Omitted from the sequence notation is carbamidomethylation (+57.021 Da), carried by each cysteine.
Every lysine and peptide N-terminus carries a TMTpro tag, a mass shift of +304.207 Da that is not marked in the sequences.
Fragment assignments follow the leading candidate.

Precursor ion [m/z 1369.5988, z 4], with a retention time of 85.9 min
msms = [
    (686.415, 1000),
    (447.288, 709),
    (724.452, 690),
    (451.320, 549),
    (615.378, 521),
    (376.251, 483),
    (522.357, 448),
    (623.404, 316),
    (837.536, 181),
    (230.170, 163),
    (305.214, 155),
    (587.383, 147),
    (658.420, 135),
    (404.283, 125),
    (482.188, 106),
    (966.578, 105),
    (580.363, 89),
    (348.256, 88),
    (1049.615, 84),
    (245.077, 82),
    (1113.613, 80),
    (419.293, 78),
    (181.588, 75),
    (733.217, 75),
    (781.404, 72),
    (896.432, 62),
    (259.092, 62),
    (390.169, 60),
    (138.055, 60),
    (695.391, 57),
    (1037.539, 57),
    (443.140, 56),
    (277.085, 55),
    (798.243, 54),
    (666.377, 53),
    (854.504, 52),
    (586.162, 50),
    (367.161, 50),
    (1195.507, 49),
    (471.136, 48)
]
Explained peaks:
451.32: y(1) +K
580.36: y(2) +E
695.39: y(3) +D
1037.54: y(6) +NDI
404.28: b(1) +V
666.38: b(3) +FD
781.40: b(4) +D
896.43: b(5) +D
1195.51: b(8)-H3PO4
305.21: cleaved tag
Ranking:
- VFDDDS[Phospho]DDIEEEEEADEKECEDADDKEEDNDIDEK, 0.90
PTMs: phosphorylation on S6; Elemental formula: C197[13C]28H345N44[15N]8O100PS; Calculated mass: 5474.3670 Da; Mass error: -0.2 ppm; Intensity explained: 17%; Protein: 17S U2 SnRNP complex component HTATSF1 (Htatsf1, Q8BGC0); Neutral mass: 5474.366 Da

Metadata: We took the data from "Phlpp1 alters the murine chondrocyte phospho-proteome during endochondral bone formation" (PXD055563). Material from Mus musculus was analysed. Recorded for this sample: material: chondrocytes; extract: phosphopeptide enriched (Fe-NTA); fraction: 04. enzyme=trypsin. The spectra were recorded on Orbitrap Fusion Lumos.